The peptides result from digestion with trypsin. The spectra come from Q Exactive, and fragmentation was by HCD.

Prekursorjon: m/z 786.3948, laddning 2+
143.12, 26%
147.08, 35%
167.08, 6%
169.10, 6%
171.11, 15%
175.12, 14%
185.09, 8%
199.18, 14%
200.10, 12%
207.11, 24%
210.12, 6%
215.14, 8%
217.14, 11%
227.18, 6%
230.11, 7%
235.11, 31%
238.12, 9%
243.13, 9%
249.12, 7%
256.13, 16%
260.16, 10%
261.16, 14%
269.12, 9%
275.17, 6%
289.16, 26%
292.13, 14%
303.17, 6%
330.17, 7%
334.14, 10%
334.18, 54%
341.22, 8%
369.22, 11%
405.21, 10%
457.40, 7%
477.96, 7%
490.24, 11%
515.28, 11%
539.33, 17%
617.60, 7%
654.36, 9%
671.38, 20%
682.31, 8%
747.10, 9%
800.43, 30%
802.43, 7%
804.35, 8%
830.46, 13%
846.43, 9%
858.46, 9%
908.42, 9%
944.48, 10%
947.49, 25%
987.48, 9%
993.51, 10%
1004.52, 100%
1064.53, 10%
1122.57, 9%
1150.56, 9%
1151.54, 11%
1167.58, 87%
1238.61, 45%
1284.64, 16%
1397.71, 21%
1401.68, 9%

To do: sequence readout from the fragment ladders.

Precursor at m/z 786.3948 and 2+, hence neutral mass 1570.775 Da.

The y ions, taken from the C-terminus, build up from water plus a proton (19.018):
y1 147.08: +128.06 = Q
y2 260.16: +113.08 = L/I
y 515.28: +255.12 = unidentified residues
y 671.38: +156.10 = R
y 800.43: +129.05 = E
y 947.49: +147.06 = F
y 1004.52: +57.03 = G
y 1167.58: +163.06 = Y
y 1238.61: +71.03 = A
y 1401.68: +163.07 = Y
End of the y ladder to MH+: 170.10 = possibly A + V, or G + L/I (order not shown)

b series from the N-terminal end, starting value H+ (1.007):
b2 171.11: +170.10 = possibly A + V, or G + L/I (order not shown)
b3 334.18: +163.07 = Y
b4 405.21: +71.03 = A

These steps get as far as [170.10 Da]YAYGFER[255.12 Da]LQ, leaving the gaps open. L is written for L/I.

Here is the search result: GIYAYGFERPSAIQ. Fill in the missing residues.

The gap of 170.10 is GI, calculated 170.106.
The gap of 255.12 is PSA, calculated 255.122.
Whole peptide: calculated 1570.778 Da, measured 1570.775.

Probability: 99%
Annotated peaks:
  143.12 a2
  147.08 y1
  167.08 PS-H2O internal
  171.11 b2
  185.09 PS internal
  207.11 YA-CO internal
  235.11 YA internal
  238.12 PSA-H2O internal
  243.13 y2-NH3
  256.13 PSA internal
  260.16 y2
  292.13 AYG internal
  334.14 GFE internal
  334.18 b3
  369.22 PSAI internal
  405.21 b4
  490.24 GFER internal
  515.28 y5
  654.36 y6-NH3
  671.38 y6
  800.43 y7
  947.49 y8
  987.48 y9-NH3
  1004.52 y9
  1150.56 y10-NH3
  1167.58 y10
  1238.61 y11
  1401.68 y12